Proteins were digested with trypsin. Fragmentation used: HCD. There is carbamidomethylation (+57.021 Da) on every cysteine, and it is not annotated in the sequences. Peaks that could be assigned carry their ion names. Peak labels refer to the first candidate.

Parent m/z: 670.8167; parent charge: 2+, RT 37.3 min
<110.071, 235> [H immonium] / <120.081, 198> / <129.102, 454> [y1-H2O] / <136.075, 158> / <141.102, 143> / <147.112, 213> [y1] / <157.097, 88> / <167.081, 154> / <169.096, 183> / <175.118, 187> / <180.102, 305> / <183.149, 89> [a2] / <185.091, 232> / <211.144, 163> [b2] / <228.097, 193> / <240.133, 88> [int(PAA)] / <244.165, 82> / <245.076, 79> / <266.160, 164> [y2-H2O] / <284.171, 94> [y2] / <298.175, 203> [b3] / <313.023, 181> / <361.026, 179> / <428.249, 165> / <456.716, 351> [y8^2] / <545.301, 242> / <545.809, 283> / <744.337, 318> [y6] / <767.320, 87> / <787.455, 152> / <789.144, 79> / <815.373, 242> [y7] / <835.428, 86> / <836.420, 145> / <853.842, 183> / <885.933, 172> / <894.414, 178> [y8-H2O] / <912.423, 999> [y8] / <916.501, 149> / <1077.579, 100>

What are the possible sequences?
LPSMPAAEEMHK, probability 0.90

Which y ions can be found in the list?
y1, y2, y6, y7 and y8.

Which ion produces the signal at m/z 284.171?
What appears at m/z 284.171 is y2, namely the last 2 residues (HK), charge 1+.